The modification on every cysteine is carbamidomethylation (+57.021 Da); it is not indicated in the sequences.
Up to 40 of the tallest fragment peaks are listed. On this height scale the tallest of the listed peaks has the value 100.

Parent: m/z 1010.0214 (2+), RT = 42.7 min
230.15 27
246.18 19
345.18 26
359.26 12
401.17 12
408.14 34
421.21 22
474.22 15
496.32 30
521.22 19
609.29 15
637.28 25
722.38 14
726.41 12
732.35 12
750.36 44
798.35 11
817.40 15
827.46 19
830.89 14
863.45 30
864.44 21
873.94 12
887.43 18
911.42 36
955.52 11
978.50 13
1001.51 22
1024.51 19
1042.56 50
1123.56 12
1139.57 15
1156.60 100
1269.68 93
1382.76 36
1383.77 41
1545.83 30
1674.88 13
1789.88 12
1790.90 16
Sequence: TKDEYLINSQTTEHIVK
Confidence in the match: 99%
Calculated mass: 2018.0320 Da
Mass error: -1.9 ppm
Species: Homo sapiens
Order not fixed by the main ion series: T1-K2, T12-E13, V16-K17
Fragment matches: 246.18 = y2, 359.26 = y3, 496.32 = y4, 726.41 = y6, 827.46 = y7, 955.52 = y8, 1042.56 = y9, 1156.60 = y10, 1269.68 = y11, 1382.76 = y12, 1545.83 = y13, 1674.88 = y14, 1789.88 = y15, 230.15 = b2, 345.18 = b3, 474.22 = b4, 637.28 = b5, 750.36 = b6, 863.45 = b7, 830.89 = b14++, 887.43 = b15++, 1139.57 = y10-NH3, 732.35 = b6-H2O, 609.29 = a5, 1001.51 = precursor-NH3++, 408.14 = internal-DEY, 521.22 = internal-DEYL, 1383.77 = y12 13C, 1790.90 = y15 13C

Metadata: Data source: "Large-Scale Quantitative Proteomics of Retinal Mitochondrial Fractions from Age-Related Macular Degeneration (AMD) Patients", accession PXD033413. Source organism: Homo sapiens. The sample: material: retinal pigment epithelium, organelle-enriched fraction; clinical group: no AMD (Minnesota Grading System stage 1). The protein sample was treated with trypsin for digestion. Analysis was carried out on Orbitrap Fusion Lumos.